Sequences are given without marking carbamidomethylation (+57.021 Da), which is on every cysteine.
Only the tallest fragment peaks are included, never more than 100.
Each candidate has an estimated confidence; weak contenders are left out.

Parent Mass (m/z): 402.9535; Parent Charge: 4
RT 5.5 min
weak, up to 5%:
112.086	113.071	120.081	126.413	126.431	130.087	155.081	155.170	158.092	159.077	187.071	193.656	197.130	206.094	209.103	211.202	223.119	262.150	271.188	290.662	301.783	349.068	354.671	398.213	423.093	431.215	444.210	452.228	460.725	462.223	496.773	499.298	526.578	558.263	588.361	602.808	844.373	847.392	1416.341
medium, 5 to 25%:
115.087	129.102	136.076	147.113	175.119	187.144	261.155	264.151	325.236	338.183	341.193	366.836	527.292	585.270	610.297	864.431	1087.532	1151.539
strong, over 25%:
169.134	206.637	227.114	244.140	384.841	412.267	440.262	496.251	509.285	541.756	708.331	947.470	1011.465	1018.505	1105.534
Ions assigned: y1 +R at 175.12, y2 +Y at 338.18, y4 +GT at 496.25, y6 +PD at 708.33, y6^2 at 354.67, y7 +R at 864.43, y8 +M[Oxidation] at 1011.47, y9^2 +A at 541.76, y10^2 +S at 585.27, b2 +SR at 244.14, b3 +P at 341.19, b4 +V at 440.26, b5 +S at 527.29, b5^2 at 264.15, y1-17 at 158.09, y8-64 at 947.47, y9-64 at 1018.51, y10-64 at 1105.53, b2-17 at 227.11, b5-18 at 509.29, b6-18^2 at 290.66, a4 at 412.27, a5 at 499.30, int SA at 159.08, int PV-28 at 169.13, int PV at 197.13, imm(R-17) at 112.09, imm(Y) at 136.08
Proposed sequence: SRPVSAM[Oxidation]RPDGTYR
Conf.: almost certain, 99%
Chemical formula: C66H109N23O22S; Precursor error: +0.7 ppm; Explained intensity: 70%; Source protein: PWWP domain-containing protein (SMACR_04341, A0A8S9A1I4); Stretches of unproven order: S1-R2, P9-D10, G11-T12

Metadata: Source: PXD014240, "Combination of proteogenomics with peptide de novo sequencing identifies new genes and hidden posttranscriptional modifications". Taxon: Sordaria macrospora. Sample details: strain: R19027 (wild type); genotype: wild type; genome: PRJNA391581; material: mycelium; time: 7 days; medium: BMM liquid medium; method: trypsin digestion, pH 8. Protein digestion was performed with trypsin.